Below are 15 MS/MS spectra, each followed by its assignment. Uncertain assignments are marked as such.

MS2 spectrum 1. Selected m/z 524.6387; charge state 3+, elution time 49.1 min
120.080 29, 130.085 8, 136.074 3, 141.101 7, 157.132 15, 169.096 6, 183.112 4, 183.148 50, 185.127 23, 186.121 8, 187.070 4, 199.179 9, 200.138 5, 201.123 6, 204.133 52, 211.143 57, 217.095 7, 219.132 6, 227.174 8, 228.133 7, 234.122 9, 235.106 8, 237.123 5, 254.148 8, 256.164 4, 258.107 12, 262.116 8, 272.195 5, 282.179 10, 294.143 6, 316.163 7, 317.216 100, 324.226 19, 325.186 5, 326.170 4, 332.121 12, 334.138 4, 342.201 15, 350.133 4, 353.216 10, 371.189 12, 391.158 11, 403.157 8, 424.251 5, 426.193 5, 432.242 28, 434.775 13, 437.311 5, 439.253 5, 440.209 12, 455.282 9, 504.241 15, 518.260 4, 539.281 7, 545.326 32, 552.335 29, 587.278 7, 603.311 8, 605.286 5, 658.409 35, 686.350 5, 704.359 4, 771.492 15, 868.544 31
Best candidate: no confident match

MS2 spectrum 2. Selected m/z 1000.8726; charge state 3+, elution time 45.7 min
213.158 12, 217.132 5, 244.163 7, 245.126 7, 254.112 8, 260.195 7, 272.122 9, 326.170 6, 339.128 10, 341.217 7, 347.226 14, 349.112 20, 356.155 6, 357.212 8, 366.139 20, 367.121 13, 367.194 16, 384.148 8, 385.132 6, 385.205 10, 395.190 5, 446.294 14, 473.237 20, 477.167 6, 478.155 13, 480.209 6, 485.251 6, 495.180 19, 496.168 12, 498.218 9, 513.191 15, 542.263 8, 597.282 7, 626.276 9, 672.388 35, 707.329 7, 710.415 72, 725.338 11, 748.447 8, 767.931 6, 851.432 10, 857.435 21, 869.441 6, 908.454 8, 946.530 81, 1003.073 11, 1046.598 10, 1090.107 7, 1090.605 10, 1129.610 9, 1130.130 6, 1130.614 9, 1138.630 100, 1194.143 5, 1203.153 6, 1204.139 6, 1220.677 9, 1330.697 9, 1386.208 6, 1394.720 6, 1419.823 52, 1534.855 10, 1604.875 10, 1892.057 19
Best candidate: LVQN[Ammonia-loss]GTEPSSLPFLDPNARPLVPEVSIK
Assignment confidence: likely
Fragment annotation:
1138.630 y21^2
946.530 y17^2
710.415 y13^2
1419.823 y13
672.388 y6
473.237 int(PFLD)
1892.057 y17
347.226 y3
446.294 y4
213.158 b2
1003.073 y18^2
725.338 b7
1046.598 y19^2
1090.605 y20^2 13C
1534.855 y14
385.205 int(PSSL)
272.122 int(PSS)
1330.697 y25^2
254.112 int(PSS-H2O)
384.148 int(QN[Ammonia-loss]GT)
260.195 y2
1090.107 y20^2
245.126 int(PF)
707.329 b7-H2O
341.217 b3
1130.130 y21-NH3^2
385.132 int(N[Ammonia-loss]GTE)
767.931 y14^2
1203.153 y22^2
1386.208 y26-NH3^2
1394.720 y26^2
326.170 int(LDP)
217.132 int(PF-CO)
1194.143 y22-H2O^2

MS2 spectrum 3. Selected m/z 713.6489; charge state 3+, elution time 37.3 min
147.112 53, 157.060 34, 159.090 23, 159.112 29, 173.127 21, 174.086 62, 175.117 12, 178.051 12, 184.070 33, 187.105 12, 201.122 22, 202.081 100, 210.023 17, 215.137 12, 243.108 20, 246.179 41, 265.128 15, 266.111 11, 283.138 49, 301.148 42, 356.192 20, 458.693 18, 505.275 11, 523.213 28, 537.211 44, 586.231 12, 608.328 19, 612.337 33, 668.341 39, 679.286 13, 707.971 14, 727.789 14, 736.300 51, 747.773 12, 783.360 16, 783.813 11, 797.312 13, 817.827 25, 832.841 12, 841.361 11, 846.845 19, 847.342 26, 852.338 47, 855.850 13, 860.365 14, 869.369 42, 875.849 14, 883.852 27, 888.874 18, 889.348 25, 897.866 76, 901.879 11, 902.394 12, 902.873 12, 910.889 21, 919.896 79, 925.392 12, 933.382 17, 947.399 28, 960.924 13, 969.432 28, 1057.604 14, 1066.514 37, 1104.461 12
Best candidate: NSVTGGTAAFEPSVDYC[Carbamidomethyl]VVK with a calcium ion in place of two protons (+37.947 Da); the site is not settled
Assignment confidence: very likely
Fragment annotation:
202.081 b2
919.896 y17^2
174.086 a2
147.112 y1
283.138 b3-H2O
869.369 y16^2
301.148 b3
246.179 y2
668.341 y5
1066.514 y9
184.070 b2-H2O
159.112 int(SV-CO)
969.432 y18^2
201.122 int(VT)
910.889 y17-H2O^2
173.127 y3^2
783.360 y6
707.971 p-NH3^3
860.365 y16-H2O^2
960.924 y18-NH3^2
187.105 int(SV)
505.275 y4

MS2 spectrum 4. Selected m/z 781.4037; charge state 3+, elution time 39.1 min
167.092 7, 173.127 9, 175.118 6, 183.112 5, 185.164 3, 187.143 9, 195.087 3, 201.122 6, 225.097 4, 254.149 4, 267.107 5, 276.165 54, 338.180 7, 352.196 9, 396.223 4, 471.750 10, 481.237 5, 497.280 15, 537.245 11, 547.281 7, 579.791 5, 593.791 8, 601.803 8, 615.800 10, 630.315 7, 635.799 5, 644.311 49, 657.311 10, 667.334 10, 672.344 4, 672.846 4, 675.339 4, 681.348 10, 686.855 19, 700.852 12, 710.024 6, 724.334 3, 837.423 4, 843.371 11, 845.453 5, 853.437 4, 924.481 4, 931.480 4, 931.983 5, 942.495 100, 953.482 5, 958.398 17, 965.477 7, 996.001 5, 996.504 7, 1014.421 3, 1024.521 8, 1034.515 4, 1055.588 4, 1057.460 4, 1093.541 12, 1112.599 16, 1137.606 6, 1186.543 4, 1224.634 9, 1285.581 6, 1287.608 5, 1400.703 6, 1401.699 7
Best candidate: no reliable match

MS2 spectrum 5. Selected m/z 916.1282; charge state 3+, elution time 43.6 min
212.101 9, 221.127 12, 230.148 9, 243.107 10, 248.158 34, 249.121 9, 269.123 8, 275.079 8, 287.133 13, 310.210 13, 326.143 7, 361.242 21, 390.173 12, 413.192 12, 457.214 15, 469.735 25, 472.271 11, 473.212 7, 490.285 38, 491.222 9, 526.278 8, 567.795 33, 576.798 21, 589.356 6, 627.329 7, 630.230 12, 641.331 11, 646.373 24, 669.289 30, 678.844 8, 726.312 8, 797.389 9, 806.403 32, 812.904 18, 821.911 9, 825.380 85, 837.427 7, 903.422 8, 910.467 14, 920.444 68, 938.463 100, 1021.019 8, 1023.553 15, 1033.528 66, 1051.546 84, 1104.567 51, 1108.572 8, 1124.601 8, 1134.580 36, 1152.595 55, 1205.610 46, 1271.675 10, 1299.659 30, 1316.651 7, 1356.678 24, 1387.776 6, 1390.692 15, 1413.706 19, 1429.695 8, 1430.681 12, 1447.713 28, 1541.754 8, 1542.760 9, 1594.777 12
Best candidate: [Carbamidomethyl]-NERPDGVLLTFGGQTALNC[Carbamidomethyl]GVELTK
Assignment confidence: toss-up
Lower-ranked matches: NE[Carbamidomethyl]RPDGVLLTFGGQTALNC[Carbamidomethyl]GVELTK (long shot)
Localization is not certain.
Fragment annotation (best match):
938.463 b8
825.380 b7
1051.546 b9
920.444 y8
1033.528 y9
1152.595 b10
1104.567 y10
1205.610 y11
490.285 y4
1134.580 b10-H2O
248.158 y2
567.795 b10-H2O^2
806.403 y7
669.289 b5
1299.659 b11
1447.713 y14
469.735 b8^2
1356.678 b12
646.373 y6
361.242 y3
576.798 b10^2
1413.706 b13
812.904 b15-H2O^2
1023.553 a9
1390.692 y13
457.214 b3
910.467 a8
287.133 int(GQT)
390.173 int(FGGQ)
1594.777 y15
221.127 int(TF-CO)
413.192 b7^2
1430.681 y14-NH3
472.271 y4-H2O
641.331 b11-H2O^2
243.107 int(GGQ)
797.389 a7
249.121 int(TF)
821.911 b15^2
230.148 y2-H2O
1542.760 b14 13C
726.312 b6
1124.601 a10
526.278 b9^2
1541.754 b14
1429.695 y14-H2O
275.079 int(NC[Carbamidomethyl])
678.844 b12^2
903.422 y8-NH3
269.123 b4-NH3^2
1316.651 y12-NH3
326.143 b5-H2O^2
589.356 y5

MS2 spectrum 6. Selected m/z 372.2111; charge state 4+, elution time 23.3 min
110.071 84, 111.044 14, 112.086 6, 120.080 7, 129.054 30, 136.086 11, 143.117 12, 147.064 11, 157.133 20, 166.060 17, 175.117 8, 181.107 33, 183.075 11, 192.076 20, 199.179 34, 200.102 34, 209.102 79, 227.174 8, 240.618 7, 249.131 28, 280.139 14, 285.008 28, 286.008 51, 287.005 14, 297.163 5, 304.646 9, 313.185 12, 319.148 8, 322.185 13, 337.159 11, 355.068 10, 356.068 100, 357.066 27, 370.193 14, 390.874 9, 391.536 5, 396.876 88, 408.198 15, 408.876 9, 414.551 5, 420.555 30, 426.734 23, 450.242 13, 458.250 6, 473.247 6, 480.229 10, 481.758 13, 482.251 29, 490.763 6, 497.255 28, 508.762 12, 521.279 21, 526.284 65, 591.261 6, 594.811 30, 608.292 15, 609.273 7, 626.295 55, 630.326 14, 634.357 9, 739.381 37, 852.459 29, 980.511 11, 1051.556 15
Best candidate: IIAHAQLLEQH[Carbamidomethyl]R
Assignment confidence: likely
Fragment annotation:
396.876 y9^3
110.071 immonium H
209.102 int(AH)
526.284 y8^2
626.295 y4
739.381 y5
199.179 a2
200.102 int(AQ)
181.107 int(AH-CO)
594.811 y9^2
420.555 y10^3
852.459 y6
482.251 y7-NH3^2
497.255 y3
249.131 y3^2
426.734 y6^2
1051.556 y8
408.198 int(AHAQ)
370.193 y5^2
630.326 y10^2
280.139 int(AHA)
450.242 int(HAQL)
322.185 int(IAH)
481.758 y7-H2O^2
313.185 int(AQL)
980.511 y7
337.159 int(HAQ)
480.229 y3-NH3
634.357 b6
304.646 y4-H2O^2
175.117 y1
227.174 b2
609.273 y4-NH3
240.618 y3-NH3^2
112.086 immonium R-NH3
458.250 y11^3
490.763 y7^2

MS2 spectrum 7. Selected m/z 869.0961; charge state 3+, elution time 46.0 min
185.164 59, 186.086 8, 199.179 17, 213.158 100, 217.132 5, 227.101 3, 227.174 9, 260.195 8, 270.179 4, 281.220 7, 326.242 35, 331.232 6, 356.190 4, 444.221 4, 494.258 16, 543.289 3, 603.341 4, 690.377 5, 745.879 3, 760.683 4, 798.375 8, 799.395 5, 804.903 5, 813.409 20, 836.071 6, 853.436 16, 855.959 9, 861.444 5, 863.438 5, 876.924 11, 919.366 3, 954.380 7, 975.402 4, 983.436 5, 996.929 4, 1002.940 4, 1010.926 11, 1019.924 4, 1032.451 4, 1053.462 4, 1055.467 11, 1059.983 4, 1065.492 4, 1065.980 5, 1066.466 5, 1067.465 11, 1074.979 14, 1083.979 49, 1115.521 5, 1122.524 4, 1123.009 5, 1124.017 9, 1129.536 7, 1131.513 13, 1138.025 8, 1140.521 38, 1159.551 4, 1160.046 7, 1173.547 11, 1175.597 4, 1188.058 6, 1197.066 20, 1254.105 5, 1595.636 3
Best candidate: VLILGSGGLSIGQAGEFDYSGSQAIK plus a calcium ion in place of two protons (+37.947 Da), site not determined
Assignment confidence: toss-up
Fragment annotation:
213.158 b2
185.164 a2
1083.979 y22^2
1140.521 y23^2
326.242 b3
1197.066 y24^2
199.179 int(LI-CO)
853.436 y8
1074.979 y22-H2O^2
1131.513 y23-H2O^2
1055.467 y21^2
227.174 int(LI)
260.195 y2
186.086 int(GQ)
798.375 y24^3
1188.058 y24-H2O^2
836.071 y25^3
331.232 y3
983.436 y19^2
1115.521 y10
690.377 y7
1002.940 y20-H2O^2
760.683 y23^3
603.341 y6

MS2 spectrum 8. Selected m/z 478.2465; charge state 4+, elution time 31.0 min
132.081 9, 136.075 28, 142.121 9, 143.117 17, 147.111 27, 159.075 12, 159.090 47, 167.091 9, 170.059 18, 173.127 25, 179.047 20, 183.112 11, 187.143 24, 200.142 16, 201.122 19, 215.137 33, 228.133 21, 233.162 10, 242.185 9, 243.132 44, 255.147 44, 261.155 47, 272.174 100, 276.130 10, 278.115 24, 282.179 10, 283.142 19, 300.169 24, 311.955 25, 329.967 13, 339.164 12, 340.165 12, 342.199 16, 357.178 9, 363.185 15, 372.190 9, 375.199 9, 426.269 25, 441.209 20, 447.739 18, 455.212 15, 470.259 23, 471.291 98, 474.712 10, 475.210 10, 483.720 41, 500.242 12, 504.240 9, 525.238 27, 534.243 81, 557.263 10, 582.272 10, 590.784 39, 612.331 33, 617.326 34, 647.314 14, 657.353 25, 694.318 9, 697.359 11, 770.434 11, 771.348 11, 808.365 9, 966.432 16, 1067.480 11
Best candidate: LEVQFIITGTNH[Carbamidomethyl]HSEK
Assignment confidence: toss-up
Lower-ranked matches: LEVQFIITGTNHH[Carbamidomethyl]SEK (long shot)
Localization is not certain.
Fragment annotation (best match):
534.243 y9^2
243.132 b2
483.720 y8^2
590.784 y10^2
617.326 b5
215.137 a2
525.238 y9-H2O^2
147.111 y1
470.259 b4
966.432 y8
342.199 b3
455.212 y7^2
363.185 y3
500.242 y4
697.359 b12-NH3^2
1067.480 y9
475.210 y8-NH3^2
582.272 y10-NH3^2
474.712 y8-H2O^2
375.199 int(VQF)
694.318 y5
808.365 y6
504.240 int(EVQF)

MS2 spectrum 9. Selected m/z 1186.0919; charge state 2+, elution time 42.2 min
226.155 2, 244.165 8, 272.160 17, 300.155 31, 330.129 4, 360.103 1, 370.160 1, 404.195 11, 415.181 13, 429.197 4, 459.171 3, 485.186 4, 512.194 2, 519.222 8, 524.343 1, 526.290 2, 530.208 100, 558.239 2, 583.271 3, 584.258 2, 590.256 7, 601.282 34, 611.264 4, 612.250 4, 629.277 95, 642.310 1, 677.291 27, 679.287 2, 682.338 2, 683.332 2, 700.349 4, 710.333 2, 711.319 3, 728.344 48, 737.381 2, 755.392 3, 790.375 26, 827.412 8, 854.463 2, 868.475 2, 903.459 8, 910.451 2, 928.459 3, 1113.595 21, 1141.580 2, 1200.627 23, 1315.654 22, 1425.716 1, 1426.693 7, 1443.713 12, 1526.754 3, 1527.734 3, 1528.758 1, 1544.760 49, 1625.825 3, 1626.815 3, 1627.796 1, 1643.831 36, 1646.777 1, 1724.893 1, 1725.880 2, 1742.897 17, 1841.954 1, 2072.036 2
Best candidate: IE[Carbamidomethyl]DDVVVTQDSPLILSADC[Carbamidomethyl]PK
Assignment confidence: long shot
Lower-ranked matches: [Carbamidomethyl]-IEDDVVVTQDSPLILSADC[Carbamidomethyl]PK (long shot)
Localization is not certain.
Fragment annotation (best match):
530.208 b4
629.277 b5
1544.760 y14
728.344 b6
1643.831 y15
601.282 a5
300.155 b2
677.291 y6
790.375 y7
1200.627 y11
1315.654 y12
1113.595 y10
1742.897 y16
272.160 a2
415.181 b3
1443.713 y13
404.195 y3
244.165 y2
827.412 b7
903.459 y8
519.222 y4
1426.693 y13-NH3
590.256 y5
429.197 int(DDVV)
330.129 int(DDV)
611.264 b5-H2O
700.349 a6
928.459 b8
1626.815 y15-NH3
1526.754 y14-H2O
1527.734 y14-NH3
1625.825 y15-H2O
910.451 b8-H2O
710.333 b6-H2O
512.194 b4-H2O
1725.880 y16-NH3
226.155 y2-H2O
1724.893 y16-H2O
1841.954 y17
524.343 int(PLILS)

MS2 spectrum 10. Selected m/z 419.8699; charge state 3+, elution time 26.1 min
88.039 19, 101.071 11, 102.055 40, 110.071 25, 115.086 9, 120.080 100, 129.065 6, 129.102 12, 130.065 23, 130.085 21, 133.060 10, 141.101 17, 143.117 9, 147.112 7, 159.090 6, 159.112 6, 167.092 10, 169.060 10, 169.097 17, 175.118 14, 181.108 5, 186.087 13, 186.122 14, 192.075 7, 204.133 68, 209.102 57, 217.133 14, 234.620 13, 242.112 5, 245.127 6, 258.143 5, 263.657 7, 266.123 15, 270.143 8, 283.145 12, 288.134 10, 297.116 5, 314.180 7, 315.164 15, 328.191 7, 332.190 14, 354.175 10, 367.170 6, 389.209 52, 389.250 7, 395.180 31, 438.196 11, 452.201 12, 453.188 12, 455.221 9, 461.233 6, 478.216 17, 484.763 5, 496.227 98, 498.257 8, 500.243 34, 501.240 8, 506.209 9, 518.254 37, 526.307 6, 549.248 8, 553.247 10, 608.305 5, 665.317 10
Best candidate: AHWTPFE[Carbamidomethyl]GQK
Assignment confidence: toss-up
Lower-ranked matches: AHWTPFEGQK[Carbamidomethyl] (long shot)
Localization is not certain.
Fragment annotation (best match):
120.080 immonium F
496.227 b4
209.102 b2
518.254 y4
500.243 y4-H2O
395.180 b3
110.071 immonium H
130.085 y1-NH3
478.216 b4-H2O
315.164 y3-NH3
332.190 y3
217.133 int(PF-CO)
186.087 int(GQ)
129.102 y1-H2O
101.071 immonium Q
665.317 y5
288.134 b5-H2O^2
314.180 y3-H2O
147.112 y1
245.127 int(PF)
159.090 immonium W
258.143 y2-NH3
181.108 a2

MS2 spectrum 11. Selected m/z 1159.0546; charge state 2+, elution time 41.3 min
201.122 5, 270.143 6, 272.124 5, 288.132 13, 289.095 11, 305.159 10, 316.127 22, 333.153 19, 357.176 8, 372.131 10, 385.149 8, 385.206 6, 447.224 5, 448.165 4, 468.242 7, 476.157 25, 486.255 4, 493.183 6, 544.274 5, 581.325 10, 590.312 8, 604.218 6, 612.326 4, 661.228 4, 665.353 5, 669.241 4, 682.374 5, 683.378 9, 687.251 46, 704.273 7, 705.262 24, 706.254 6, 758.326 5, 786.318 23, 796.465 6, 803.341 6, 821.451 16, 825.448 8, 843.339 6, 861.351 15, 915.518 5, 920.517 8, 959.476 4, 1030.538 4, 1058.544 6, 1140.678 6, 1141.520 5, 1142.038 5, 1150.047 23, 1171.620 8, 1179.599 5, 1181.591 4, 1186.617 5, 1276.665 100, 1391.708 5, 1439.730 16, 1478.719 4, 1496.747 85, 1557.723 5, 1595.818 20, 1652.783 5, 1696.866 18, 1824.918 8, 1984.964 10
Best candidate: GESLADSVQTM[Oxidation]SC[Carbamidomethyl]YADVVVLR at M+1
Assignment confidence: toss-up
Lower-ranked matches: VIGSGC[Carbamidomethyl]NLDSARFRYLM[Oxidation]GER (long shot)
The fragments do not clearly separate these candidates.
Fragment annotation (best match):
1150.047 p-NH3^2
1557.723 y13
1181.591 y10

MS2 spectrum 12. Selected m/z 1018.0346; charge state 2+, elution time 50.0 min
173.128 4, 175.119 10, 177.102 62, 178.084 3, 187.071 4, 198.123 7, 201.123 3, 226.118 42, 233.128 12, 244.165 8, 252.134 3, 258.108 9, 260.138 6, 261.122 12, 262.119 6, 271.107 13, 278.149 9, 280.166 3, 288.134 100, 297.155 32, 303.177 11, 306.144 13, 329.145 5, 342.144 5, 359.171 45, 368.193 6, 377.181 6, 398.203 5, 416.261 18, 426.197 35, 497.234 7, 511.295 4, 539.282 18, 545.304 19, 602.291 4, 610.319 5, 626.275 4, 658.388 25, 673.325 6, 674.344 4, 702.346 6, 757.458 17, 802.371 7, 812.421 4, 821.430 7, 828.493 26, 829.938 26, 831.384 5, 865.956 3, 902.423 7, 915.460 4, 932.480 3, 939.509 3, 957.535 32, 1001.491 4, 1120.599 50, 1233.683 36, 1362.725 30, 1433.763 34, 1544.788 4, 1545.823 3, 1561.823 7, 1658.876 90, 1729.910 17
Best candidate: [Carbamidomethyl]-FTAPQAELYEAVLEIQR
Assignment confidence: likely
Fragment annotation:
288.134 b2-H2O
1658.876 y14
177.102 a1
1120.599 y9
359.171 b3-H2O
226.118 int(PQ)
1233.683 y10
426.197 int(PQAE)
1433.763 y12
297.155 int(APQ)
957.535 y8
1362.725 y11
828.493 y7
829.938 y14^2
658.388 y5
545.304 y4
539.282 int(PQAEL)
416.261 y3
1729.910 y15
757.458 y6
306.144 b2
303.177 y2
175.119 y1
278.149 a2
198.123 int(PQ-CO)
821.430 y14-NH3^2
802.371 b7
1561.823 y13
673.325 b6
702.346 int(PQAELY)
377.181 b3
368.193 int(APQA)
398.203 int(TAPQ)
329.145 int(QAE)
1544.788 y13-NH3
915.460 b8
602.291 b5

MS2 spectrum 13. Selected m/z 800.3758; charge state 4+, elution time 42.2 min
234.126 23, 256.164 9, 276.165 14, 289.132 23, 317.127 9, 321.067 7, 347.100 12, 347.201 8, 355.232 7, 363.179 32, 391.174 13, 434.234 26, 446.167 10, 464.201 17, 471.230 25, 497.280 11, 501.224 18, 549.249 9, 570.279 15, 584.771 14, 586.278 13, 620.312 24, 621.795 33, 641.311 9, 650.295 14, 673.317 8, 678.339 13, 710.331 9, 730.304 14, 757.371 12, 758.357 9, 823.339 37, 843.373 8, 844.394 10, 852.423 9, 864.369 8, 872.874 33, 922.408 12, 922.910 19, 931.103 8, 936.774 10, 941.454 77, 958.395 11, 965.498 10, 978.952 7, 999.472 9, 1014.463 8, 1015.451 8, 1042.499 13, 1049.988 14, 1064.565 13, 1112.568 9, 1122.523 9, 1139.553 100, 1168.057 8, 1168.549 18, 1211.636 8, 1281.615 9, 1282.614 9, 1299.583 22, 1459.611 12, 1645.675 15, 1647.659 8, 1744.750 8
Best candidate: [Carbamidomethyl]-WFESSGIHVAALVVGEC[Carbamidomethyl]C[Carbamidomethyl]PTPSHWSATR
Assignment confidence: toss-up
Lower-ranked matches: WFESSGIH[Carbamidomethyl]VAALVVGEC[Carbamidomethyl]C[Carbamidomethyl]PTPSHWSATR (long shot)
Localization is not certain.
Fragment annotation (best match):
1139.553 y10
941.454 y8
823.339 y14^2
872.874 y15^2
621.795 b11^2
363.179 a2
434.234 y4
471.230 y8^2
620.312 y5
1299.583 y11
922.910 y16^2 13C
501.224 b8^2
1168.549 y21^2 13C
1645.675 y14
570.279 y10^2
1049.988 y19^2
650.295 y11^2
730.304 y12^2
276.165 y2
1042.499 y9
678.339 b12^2
586.278 b10^2
391.174 b2
347.100 int(GEC[Carbamidomethyl])
922.408 y16^2
757.371 y6
1459.611 y12
936.774 y26^3
844.394 y7
446.167 int(VGEC[Carbamidomethyl])
256.164 int(AAL)
1122.523 y10-NH3
864.369 y15-NH3^2
1014.463 y18^2
1168.057 y21^2
347.201 y3
1744.750 y15
978.952 y17^2
355.232 int(VAAL)
321.067 int(C[Carbamidomethyl]C[Carbamidomethyl])

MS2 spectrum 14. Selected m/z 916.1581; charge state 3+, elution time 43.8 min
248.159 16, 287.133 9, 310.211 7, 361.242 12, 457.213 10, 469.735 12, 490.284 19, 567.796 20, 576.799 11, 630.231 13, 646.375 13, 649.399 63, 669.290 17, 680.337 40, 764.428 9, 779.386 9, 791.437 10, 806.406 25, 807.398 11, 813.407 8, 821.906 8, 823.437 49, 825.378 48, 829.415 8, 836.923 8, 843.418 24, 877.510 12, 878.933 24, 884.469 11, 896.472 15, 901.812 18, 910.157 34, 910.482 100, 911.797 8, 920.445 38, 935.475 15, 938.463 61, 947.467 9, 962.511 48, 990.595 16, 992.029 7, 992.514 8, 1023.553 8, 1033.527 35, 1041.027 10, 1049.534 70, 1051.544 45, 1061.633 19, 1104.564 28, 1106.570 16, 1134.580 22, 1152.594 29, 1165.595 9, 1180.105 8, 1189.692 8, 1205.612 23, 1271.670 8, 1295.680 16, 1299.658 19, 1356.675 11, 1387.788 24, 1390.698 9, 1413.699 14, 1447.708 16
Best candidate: RPVINAGDGVGEH[Carbamidomethyl]PTQALLDIFTIR
Assignment confidence: toss-up
Fragment annotation:
910.482 p-NH3^3
1049.534 b20^2
649.399 y5
823.437 b8
962.511 y17^2
680.337 b13^2
910.157 p-H2O^3
806.406 b8-NH3
878.933 b17^2
843.418 b16^2
1387.788 y12
1061.633 y9
1295.680 y24^2
990.595 y8
935.475 b18^2
877.510 y7
884.469 y15^2
791.437 y13^2
1041.027 b20-NH3^2
779.386 b15^2
1165.595 b12
764.428 y6
1189.692 y10
310.211 int(PVI)
992.029 b19^2

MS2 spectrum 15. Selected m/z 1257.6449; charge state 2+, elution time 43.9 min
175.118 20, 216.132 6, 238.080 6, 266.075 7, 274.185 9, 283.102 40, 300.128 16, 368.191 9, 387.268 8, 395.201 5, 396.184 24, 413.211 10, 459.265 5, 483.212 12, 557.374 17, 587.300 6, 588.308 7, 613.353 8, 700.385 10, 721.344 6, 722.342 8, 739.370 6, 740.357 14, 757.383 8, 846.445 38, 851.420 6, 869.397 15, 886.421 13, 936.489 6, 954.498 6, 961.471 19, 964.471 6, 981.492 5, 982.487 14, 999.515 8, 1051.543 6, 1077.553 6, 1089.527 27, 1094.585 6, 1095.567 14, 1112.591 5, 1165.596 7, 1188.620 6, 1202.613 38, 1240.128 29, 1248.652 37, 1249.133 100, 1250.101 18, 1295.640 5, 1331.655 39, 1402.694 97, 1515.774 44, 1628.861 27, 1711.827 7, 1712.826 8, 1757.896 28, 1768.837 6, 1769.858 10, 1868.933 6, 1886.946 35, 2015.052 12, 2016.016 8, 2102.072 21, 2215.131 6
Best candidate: not identified

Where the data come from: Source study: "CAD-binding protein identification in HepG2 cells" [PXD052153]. Sample organism: Homo sapiens. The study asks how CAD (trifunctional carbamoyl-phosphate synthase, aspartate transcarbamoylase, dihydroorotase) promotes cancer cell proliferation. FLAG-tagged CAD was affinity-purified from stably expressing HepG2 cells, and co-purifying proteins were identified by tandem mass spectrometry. The digestion used trypsin. Instrument and fragmentation method: Q Exactive, HCD.